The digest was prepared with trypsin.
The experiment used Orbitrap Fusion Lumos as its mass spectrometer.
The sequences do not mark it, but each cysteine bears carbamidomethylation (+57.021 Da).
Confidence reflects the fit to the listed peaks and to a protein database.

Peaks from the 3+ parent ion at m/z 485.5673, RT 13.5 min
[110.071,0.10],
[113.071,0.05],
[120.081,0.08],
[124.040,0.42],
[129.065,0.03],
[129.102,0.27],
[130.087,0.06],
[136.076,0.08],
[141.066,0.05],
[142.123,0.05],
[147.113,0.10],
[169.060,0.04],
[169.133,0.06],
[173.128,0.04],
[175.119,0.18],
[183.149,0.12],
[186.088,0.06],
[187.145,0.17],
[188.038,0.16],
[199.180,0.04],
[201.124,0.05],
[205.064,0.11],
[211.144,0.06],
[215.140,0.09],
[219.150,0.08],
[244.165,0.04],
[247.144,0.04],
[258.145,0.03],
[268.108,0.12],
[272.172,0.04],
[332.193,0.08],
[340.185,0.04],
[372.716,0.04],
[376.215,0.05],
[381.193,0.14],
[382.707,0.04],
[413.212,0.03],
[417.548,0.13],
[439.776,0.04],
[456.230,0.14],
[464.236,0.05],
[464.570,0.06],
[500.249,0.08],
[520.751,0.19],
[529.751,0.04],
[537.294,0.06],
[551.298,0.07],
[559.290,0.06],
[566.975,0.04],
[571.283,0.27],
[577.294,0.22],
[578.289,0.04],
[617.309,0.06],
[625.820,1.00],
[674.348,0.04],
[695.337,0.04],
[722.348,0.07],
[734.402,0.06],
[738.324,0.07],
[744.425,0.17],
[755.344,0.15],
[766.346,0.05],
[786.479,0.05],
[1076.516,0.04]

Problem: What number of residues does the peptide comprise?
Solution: Number of residues: 12.

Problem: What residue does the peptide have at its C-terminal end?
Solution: R, that is, arginine.

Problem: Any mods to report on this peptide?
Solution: Reportable modification: yes; oxidation on M2.

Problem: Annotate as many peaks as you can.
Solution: 175.119 = y1 +R, 376.215 = y6 2+, 456.230 = y7 2+ +C, 520.751 = y8 2+ +E, 577.294 = y9 2+ +L, 625.820 = y10 2+ +P, 417.548 = y10 3+, 205.064 = b2 +GM(+15.99), 734.402 = y6-NH3, 617.309 = y10-NH3 2+, 141.066 = b2-CH4SO, 464.236 = precursor-CH4SO 3+, 340.185 = internal PLE, 464.570 = precursor-CH4SO 3+ 13C

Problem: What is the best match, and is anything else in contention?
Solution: GM(+15.99)PLECPPRPER (0.99)
Likely co-fragmented peptide: LTWASHEK (2+, m/z 486.25): 147.113 = y1, 215.140 = b2, 413.212 = y3, 500.249 = y4, 559.290 = b5, 571.283 = y5